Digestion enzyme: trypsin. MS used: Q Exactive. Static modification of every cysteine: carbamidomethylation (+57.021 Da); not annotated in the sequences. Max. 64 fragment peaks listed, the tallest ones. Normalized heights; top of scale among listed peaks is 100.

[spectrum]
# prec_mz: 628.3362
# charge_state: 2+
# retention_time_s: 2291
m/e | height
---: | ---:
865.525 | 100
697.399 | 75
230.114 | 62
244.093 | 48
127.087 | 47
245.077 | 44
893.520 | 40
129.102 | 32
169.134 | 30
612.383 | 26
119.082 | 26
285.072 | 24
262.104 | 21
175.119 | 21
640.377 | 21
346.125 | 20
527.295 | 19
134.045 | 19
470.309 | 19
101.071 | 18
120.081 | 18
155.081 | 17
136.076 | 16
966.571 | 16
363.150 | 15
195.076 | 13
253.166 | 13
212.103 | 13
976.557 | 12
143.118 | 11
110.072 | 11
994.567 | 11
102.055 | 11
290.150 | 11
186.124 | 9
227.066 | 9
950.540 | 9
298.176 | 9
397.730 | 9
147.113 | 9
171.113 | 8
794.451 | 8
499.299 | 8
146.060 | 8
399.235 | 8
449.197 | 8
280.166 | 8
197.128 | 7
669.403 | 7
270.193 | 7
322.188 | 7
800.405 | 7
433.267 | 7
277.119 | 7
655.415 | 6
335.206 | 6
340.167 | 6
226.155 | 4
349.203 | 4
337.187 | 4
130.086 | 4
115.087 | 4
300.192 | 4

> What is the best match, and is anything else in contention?
LREQLGPVTQD
How sure: 99%

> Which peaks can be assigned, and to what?
m/z 865.525: a8
m/z 697.399: b6
m/z 244.093: y2-H2O
m/z 245.077: y2-NH3
m/z 893.520: b8
m/z 612.383: a5
m/z 262.104: y2
m/z 640.377: b5
m/z 346.125: y3-NH3
m/z 527.295: b4
m/z 134.045: y1
m/z 101.071: imm Q
m/z 966.571: a9
m/z 363.150: y3
m/z 253.166: b2-NH3
m/z 976.557: b9-H2O
m/z 994.567: b9
m/z 102.055: imm E
m/z 298.176: int. PVT
m/z 397.730: b7(2+)
m/z 794.451: b7
m/z 499.299: a4
m/z 399.235: b3
m/z 280.166: int. PVT-H2O
m/z 669.403: a6
m/z 270.193: b2
m/z 349.203: b6(2+)